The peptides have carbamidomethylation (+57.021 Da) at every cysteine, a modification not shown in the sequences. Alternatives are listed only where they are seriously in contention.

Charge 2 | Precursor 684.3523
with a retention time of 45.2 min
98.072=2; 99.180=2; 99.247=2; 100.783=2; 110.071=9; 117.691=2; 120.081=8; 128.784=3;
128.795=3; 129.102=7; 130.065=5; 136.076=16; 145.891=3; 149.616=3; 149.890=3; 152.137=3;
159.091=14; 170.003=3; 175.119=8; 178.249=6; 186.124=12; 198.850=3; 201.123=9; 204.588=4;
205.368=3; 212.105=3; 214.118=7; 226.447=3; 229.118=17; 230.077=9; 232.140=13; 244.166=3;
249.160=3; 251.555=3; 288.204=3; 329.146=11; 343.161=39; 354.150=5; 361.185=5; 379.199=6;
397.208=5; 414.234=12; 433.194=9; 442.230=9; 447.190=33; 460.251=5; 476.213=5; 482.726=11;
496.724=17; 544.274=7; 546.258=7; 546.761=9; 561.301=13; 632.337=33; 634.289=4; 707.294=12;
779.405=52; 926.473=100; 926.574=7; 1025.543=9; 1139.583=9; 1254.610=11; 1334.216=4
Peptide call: IDNVFFATVEGR
Confidence in the match: 99%
Formula: C62H94N16O19; Monoisotopic mass: 1366.6881 Da; Precursor mass error: +1.4 ppm; Bonds covered: 11 of 11; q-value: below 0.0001
Fragment annotation: immonium F = 120.081, y1 = 175.119, int(NV-CO) = 186.124, a2 = 201.123, int(NV) = 214.118, b2 = 229.118, int(DN) = 230.077, y2 = 232.140, int(DNV) = 329.146, b3 = 343.161, y3 = 361.185, a4 = 414.234, b4 = 442.230, y4 = 460.251, int(DNVF) = 476.213, y5-NH3 = 544.274, y5 = 561.301, y6 = 632.337, y7 = 779.405, y8 = 926.473, y9 = 1025.543, y10 = 1139.583, y11 = 1254.610

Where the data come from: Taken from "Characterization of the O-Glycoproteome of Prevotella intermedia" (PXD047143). Material from Prevotella intermedia ATCC 25611 = DSM 20706 was analysed. Sample details: strain: ATCC 25611. Cleaved with trypsin. The experiment used Orbitrap Fusion Lumos as its mass spectrometer.